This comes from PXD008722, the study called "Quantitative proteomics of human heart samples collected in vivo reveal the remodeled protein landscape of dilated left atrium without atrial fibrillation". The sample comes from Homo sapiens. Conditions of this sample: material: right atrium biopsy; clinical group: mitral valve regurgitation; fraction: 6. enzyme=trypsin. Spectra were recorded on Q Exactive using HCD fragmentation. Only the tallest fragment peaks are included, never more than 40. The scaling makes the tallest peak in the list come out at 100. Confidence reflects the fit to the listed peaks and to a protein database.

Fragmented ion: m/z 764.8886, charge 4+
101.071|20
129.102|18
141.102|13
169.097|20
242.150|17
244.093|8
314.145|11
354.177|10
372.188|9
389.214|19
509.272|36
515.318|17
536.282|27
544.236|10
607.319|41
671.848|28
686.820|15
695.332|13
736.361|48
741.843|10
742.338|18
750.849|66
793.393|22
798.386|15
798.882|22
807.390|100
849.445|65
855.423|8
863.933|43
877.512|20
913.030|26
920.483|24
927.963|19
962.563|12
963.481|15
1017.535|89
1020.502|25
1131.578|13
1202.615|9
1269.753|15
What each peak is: 389.214 y4 | 536.282 y5 +F | 607.319 y6 +A | 736.361 y7 +E | 849.445 y8 +L | 920.483 y9 +A | 1017.535 y10 +P | 509.272 y10 2+ | 1131.578 y11 +N | 1202.615 y12 +A | 544.236 b5 | 686.820 b13 2+ | 750.849 b14 2+ +Q | 807.390 b15 2+ +I | 863.933 b16 2+ +I | 927.963 b17 2+ +Q | 963.481 b18 2+ +A | 1020.502 b19 2+ +N | 129.102 y1-H2O | 372.188 y4-NH3 | 741.843 b14-H2O 2+ | 742.338 b14-NH3 2+ | 798.386 b15-H2O 2+ | 798.882 b15-NH3 2+ | 855.423 b16-NH3 2+ | 141.102 int PA-CO | 169.097 int PA | 242.150 int QI | 244.093 int DQ | 314.145 int QAN | 354.177 int ANPA | 101.071 imm. Q
Leading candidate: KDNAN[+0.9840]ANKGTLEDQIIQANPALEAFGNAK
Match confidence: uncertain
Also possible: KDN[+0.9840]ANANKGTLEDQIIQANPALEAFGNAK (uncertain)
The fragments leave the site open.
Organism: Homo sapiens
Measured neutral mass: 3055.525 Da